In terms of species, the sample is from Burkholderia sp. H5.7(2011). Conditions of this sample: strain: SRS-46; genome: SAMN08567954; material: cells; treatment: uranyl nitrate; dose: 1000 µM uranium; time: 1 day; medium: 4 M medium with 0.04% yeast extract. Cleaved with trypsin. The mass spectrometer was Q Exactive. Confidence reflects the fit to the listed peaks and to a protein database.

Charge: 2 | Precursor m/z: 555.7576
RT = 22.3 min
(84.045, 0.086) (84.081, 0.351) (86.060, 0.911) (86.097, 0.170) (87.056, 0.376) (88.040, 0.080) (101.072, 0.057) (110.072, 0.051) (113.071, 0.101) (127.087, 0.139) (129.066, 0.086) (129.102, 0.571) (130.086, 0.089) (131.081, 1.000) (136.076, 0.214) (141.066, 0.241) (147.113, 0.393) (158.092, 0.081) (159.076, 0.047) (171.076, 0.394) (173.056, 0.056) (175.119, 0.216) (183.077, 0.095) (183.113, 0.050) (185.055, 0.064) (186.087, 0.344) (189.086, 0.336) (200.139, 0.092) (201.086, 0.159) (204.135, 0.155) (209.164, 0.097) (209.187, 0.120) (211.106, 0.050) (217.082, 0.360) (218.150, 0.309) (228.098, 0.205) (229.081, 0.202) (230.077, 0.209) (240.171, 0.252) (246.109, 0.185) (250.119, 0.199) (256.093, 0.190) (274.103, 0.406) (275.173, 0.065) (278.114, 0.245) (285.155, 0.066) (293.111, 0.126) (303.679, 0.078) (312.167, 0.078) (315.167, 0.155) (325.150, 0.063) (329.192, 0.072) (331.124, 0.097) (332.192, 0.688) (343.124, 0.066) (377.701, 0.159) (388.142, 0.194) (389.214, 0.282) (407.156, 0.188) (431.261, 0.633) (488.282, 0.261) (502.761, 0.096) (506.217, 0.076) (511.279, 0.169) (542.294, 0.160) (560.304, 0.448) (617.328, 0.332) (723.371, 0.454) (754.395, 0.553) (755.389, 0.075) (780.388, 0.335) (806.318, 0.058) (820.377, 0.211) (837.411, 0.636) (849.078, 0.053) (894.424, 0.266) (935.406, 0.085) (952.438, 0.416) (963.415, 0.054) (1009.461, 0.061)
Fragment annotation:
84.045  imm. E-H2O
84.081  imm. K-NH3
87.056  imm. N
88.040  imm. D
129.102  y1-H2O+
130.086  y1-NH3+
131.081  a1+
136.076  imm. Y
147.113  y1+
159.076  b1+
200.139  y2-H2O+
218.150  y2+
246.109  a2+
256.093  b2-H2O+
274.103  b2+
285.155  VNA internal
315.167  y3-NH3+
332.192  y3+
388.142  b3+
407.156  NYE internal
431.261  y4+
542.294  y5-H2O+
560.304  y5+
723.371  y6+
820.377  y7-NH3+
837.411  y7+
935.406  y8-NH3+
952.438  y8+
Best hit: [Carbamidomethyl]-TDNYEVNAK
Posterior probability: 85%
Next best: another sequence or form - 15%
Chemical formula: C46H71N13O19 | Monoisotopic mass: 1109.4989 Da | Precursor mass error: +1.6 ppm | Bonds covered: 8 of 8 | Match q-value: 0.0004